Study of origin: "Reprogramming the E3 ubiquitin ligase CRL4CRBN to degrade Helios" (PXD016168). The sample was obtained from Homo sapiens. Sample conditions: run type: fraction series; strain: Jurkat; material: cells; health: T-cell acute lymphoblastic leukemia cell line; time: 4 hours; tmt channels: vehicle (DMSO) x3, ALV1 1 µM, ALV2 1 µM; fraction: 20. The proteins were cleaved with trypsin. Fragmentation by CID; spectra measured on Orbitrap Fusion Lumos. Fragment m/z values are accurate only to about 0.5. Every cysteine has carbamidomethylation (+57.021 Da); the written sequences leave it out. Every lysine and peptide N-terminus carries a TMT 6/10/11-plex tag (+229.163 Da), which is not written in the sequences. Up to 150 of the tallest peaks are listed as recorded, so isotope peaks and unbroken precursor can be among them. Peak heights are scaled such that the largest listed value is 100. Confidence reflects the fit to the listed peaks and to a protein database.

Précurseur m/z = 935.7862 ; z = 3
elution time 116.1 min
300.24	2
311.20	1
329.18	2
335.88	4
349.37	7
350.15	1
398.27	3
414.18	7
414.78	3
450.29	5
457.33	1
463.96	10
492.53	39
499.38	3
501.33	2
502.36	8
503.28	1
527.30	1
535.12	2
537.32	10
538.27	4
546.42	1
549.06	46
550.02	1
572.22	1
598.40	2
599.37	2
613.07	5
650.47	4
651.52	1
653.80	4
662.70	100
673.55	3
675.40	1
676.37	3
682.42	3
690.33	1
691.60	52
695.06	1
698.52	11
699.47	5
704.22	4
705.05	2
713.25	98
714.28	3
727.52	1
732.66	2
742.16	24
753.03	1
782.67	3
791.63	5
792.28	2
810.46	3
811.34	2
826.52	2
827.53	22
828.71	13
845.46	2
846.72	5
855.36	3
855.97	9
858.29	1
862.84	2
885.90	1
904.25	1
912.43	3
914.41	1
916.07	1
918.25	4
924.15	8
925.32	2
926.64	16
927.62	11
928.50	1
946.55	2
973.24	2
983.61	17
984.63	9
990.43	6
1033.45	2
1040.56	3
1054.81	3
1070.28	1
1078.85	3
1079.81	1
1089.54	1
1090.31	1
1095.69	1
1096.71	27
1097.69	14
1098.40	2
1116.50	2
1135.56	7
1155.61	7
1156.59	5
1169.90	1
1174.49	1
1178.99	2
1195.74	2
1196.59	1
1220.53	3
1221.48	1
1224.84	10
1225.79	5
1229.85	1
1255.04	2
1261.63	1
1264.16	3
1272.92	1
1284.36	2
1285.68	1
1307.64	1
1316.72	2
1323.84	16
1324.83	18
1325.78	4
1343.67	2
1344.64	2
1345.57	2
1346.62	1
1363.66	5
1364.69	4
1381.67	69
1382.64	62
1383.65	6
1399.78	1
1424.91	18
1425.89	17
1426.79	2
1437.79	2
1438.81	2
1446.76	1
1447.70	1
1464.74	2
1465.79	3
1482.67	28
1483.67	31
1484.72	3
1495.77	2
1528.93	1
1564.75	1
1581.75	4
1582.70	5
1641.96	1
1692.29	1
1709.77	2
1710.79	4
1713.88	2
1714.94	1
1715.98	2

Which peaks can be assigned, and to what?
349.37 is y3, 450.29 is y4, 537.32 is y5, 650.47 is y6, 1040.56 is y9, 1155.61 is y10, 1381.67 is y12, 691.60 is y12++, 1482.67 is y13, 742.16 is y13++, 1581.75 is y14, 791.63 is y14++, 1709.77 is y15, 855.36 is y15++, 502.36 is b3, 698.52 is b5, 827.53 is b6, 926.64 is b7, 983.61 is b8, 492.53 is b8++, 1096.71 is b9, 549.06 is b9++, 1224.84 is b10, 1323.84 is b11, 662.70 is b11++, 1424.91 is b12, 713.25 is b12++, 1363.66 is y12-H2O, 503.28 is b3 isotope, 538.27 is y5 isotope, 651.52 is y6 isotope, 699.47 is b5 isotope, 828.71 is b6 isotope, 927.62 is b7 isotope, 984.63 is b8 isotope, 1097.69 is b9 isotope, 1156.59 is y10 isotope, 1225.79 is b10 isotope, 1364.69 is y12-H2O isotope, 1382.64 is y12 isotope, 1425.89 is b12 isotope, 1483.67 is y13 isotope, 1582.70 is y14 isotope

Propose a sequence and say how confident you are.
{"ASNPVEVGIQVTPEDDDCLSTSSR": "near certain, 99%"}